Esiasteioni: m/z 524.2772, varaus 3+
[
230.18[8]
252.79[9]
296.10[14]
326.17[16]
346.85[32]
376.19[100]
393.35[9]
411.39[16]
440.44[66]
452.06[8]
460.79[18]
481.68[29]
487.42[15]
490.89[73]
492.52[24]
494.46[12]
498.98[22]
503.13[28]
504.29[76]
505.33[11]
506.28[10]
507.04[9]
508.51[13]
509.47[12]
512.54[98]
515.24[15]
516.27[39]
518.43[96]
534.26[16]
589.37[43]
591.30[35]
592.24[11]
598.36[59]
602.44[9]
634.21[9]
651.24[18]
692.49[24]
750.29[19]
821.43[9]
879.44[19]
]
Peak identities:
- y1 +K[+229.1629], 376.19
- y2 +Q, 504.29
- y2++, 252.79
- y3 +S, 591.30
- y3++, 296.10
- y4 +T, 692.49
- y4++, 346.85
- y5 +E, 821.43
- y5++, 411.39
- y6++ +V, 460.79
- b5, 651.24
- b5++, 326.17
- b6 +V, 750.29
- b7 +E, 879.44
- b7++, 440.44
- b8++ +T, 490.89
- b10++ +SQ, 598.36
- b8-H2O++, 481.68
- b10-H2O++, 589.37
- b9++ or b4-H2O, 534.26
- p-H2O+++, 518.43
- y2 M+1, 505.33
- y3 M+1, 592.24
ID: HNHYVVETSQK[+229.1629]
Probability correct: 99%
Mods: a TMT 6/10/11-plex tag on K11; Theoretical neutral mass: 1569.8102 Da; Share of listed intensity explained: 70%; Bonds covered: 6 of 10; Protein: Exosome complex exonuclease RRP40 (PAPYR_6377, A0ABQ8UJU9); Location: 46-56; Organism: Paratrimastix pyriformis; Order not fixed by the main ion series: H1-V5

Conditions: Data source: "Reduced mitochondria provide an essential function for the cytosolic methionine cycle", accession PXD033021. The biological material was derived from Paratrimastix pyriformis. Conditions of this sample: material: cells; tmt channels: differential centrifugation subcellular fractions (LOPIT). The sample was digested using trypsin. Mass spectrometer: Orbitrap Fusion. Fragmentation method: CID. Expect fragment mass errors of up to 0.5 m/z.